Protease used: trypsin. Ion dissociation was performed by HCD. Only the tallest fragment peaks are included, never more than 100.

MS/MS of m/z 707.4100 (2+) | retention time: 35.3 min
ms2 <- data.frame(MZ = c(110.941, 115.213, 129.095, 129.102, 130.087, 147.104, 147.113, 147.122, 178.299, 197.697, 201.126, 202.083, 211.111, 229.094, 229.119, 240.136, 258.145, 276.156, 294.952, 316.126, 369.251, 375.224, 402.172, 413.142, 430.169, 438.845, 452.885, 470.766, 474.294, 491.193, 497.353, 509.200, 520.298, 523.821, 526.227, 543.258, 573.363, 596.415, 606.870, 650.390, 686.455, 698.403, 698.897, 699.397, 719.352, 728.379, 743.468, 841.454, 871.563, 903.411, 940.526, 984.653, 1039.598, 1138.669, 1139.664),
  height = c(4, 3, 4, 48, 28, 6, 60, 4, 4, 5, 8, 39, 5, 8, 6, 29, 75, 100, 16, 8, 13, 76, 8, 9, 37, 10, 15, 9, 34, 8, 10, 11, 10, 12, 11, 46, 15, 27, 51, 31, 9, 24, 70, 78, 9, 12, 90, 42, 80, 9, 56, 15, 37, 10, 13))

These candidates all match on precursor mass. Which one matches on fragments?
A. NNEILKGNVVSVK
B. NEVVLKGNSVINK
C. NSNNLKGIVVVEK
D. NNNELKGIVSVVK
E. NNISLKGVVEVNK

Option C, NSNNLKGIVVVEK. Count the b and y ions that match: 3 for A, 2 for B, 22 for C, 3 for D and 3 for E.

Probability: 0.99
Ions assigned:
* 147.11 = y1
* 276.16 = y2
* 375.22 = y3
* 474.29 = y4
* 573.36 = y5
* 686.46 = y6
* 743.47 = y7
* 871.56 = y8
* 984.65 = y9
* 606.87 = y11^2
* 650.39 = y12^2
* 202.08 = b2
* 316.13 = b3
* 430.17 = b4
* 543.26 = b5
* 728.38 = b7
* 841.45 = b8
* 940.53 = b9
* 470.77 = b9^2
* 1039.60 = b10
* 520.30 = b10^2
* 1138.67 = b11
* 129.10 = y1-H2O
* 130.09 = y1-NH3
* 258.15 = y2-H2O
* 413.14 = b4-NH3
* 526.23 = b5-NH3
* 402.17 = a4
* 698.40 = precursor-H2O^2
* 698.90 = precursor-NH3^2
* 201.13 = internal VE-CO
* 229.09 = internal NN
* 229.12 = internal VE
* 369.25 = internal GIVV
* 699.40 = precursor-NH3^2 13C
* 1139.66 = b11 13C